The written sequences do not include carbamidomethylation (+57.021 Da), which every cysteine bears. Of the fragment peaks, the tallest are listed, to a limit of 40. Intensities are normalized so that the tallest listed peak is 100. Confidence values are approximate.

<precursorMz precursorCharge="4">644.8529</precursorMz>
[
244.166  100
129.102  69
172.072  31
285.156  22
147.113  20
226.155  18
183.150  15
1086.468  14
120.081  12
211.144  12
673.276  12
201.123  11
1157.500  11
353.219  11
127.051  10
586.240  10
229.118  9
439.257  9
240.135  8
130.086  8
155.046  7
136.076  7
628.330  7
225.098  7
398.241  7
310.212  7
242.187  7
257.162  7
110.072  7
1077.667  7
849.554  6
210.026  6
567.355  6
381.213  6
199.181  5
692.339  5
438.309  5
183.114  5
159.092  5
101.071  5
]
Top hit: GNLLLKPIVEVAGQDISHWFDPK
Confidence in the match: 0.90
Other possibilities: none in contention
PTMs: none; Molecular formula: C120H186N30O33; Theoretical neutral mass: 2575.3799 Da; Precursor mass error: +1.0 ppm; Explained intensity: 82%; Source protein: Cytochrome b5 domain-containing protein 1 (CYB5D1, Q6P9G0); Taxon: Homo sapiens; Residues the ladder does not order: G1-N2, L5-I8, V9-E10, V11-H18, W19-D21
Fragment matches:
* 101.071 = Imm-Q
* 110.072 = Imm-H
* 120.081 = Imm-F
* 129.102 = y1-H2O
* 130.086 = y1-NH3
* 147.113 = y1
* 155.046 = b2-NH3
* 159.092 = Imm-W
* 172.072 = b2
* 183.114 = IS-H2O internal
* 183.150 = PI-CO internal
* 201.123 = IS internal
* 211.144 = PI internal
* 225.098 = SH internal
* 226.155 = y2-H2O
* 229.118 = VE internal
* 242.187 = LK internal
* 244.166 = y2
* 257.162 = a3
* 285.156 = b3
* 310.212 = PIV internal
* 381.213 = b4-NH3
* 398.241 = b4
* 438.309 = KPIV internal
* 439.257 = PIVE internal
* 586.240 = HWFD internal
* 692.339 = y5
* 849.554 = b8
* 1077.667 = b10

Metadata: Sample species: Homo sapiens. Sample conditions: material: ejaculated spermatozoa. Proteolysis was carried out with trypsin. Which fragmentation method? HCD.